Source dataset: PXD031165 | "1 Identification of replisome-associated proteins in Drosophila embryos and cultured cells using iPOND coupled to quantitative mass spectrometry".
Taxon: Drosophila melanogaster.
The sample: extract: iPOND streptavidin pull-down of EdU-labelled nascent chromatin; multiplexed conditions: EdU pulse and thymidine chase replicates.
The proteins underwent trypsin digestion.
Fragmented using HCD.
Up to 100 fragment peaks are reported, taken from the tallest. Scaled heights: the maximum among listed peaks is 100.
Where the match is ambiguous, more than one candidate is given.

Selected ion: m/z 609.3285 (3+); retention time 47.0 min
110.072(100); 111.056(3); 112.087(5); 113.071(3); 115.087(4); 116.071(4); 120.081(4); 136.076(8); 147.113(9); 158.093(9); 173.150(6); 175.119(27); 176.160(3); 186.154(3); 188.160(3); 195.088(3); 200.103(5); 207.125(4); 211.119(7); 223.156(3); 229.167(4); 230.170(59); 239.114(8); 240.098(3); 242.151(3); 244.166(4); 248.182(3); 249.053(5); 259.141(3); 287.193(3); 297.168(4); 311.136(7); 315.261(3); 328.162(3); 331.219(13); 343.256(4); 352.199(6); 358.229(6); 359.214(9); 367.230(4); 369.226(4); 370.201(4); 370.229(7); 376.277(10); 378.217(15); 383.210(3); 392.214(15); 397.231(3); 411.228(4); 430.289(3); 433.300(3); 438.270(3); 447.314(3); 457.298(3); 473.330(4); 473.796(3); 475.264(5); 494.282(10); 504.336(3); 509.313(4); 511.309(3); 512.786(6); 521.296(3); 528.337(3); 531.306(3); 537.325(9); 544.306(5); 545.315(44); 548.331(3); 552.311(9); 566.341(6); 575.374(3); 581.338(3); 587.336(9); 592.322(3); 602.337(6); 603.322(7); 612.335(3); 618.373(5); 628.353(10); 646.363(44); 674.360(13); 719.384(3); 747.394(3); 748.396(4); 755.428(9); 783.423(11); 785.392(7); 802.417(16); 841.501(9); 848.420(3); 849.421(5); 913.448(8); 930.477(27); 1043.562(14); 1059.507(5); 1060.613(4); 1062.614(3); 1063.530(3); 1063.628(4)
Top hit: [TMT6plex]-LSDTHIQQAQAQTR
Est. probability: 0.99
Calculated monoisotopic mass: 1824.9645 Da
Cleavages seen: 11 of 13
From protein: RE33408p (egl, Q7YU43)
Location: 262-275
Taxon: Drosophila melanogaster
Neutral mass: 1824.964 Da
Stretches of unproven order: A11-T13
Assignments: 175.119 (y1), 475.264 (y4), 603.322 (y5), 674.360 (y6), 802.417 (y7), 930.477 (y8), 1043.562 (y9), 343.256 (b1), 430.289 (b2), 545.315 (b3), 646.363 (b4), 783.423 (b5), 392.214 (b5²⁺), 512.786 (b7²⁺), 612.335 (b9²⁺), 158.093 (y1-NH3), 259.141 (y2-NH3), 785.392 (y7-NH3), 913.448 (y8-NH3), 628.353 (b4-H2O), 383.210 (b5-H2O²⁺), 315.261 (a1), 755.428 (a5), 200.103 (QA internal), 211.119 (TH-CO internal), 239.114 (TH internal), 242.151 (IQ internal), 328.162 (QQA internal), 352.199 (THI internal), 110.072 (imm H), 112.087 (imm R-NH3), 230.170 (intact tag)